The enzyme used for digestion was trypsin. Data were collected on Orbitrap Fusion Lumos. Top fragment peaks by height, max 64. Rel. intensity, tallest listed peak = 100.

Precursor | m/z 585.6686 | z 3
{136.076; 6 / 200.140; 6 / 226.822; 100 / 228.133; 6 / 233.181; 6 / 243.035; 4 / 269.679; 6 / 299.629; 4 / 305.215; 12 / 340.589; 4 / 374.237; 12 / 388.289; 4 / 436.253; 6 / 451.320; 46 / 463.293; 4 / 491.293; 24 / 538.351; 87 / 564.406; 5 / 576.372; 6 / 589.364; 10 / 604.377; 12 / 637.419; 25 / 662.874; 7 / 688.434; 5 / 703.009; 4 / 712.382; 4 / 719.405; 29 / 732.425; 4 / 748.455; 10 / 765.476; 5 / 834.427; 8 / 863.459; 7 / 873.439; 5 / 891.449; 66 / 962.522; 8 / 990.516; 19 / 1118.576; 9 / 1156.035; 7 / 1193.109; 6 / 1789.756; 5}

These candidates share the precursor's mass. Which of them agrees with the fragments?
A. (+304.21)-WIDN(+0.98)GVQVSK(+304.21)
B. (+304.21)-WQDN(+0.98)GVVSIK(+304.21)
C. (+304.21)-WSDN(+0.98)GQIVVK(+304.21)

(+304.21)-WIDN(+0.98)GVQVSK(+304.21), option A. Matching b and y ions: 12 for A, 3 for B and 2 for C.

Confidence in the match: 0.99
Labelled peaks: 538.351 [y2+], 891.449 [b5+], 451.320 [y1+], 719.405 [b3+], 637.419 [y3+], 491.293 [b1+], 990.516 [b6+], 374.237 [y4-H2O++], 604.377 [b2+], 305.215 [cleaved tag], 748.455 [y4-NH3+], 1118.576 [b7+], 834.427 [b4+], 962.522 [a6+], 863.459 [a5+], 269.679 [y2++], 228.133 [VQ internal], 200.140 [VQ-CO internal], 873.439 [b5-H2O+], 765.476 [y4+], 463.293 [a1+]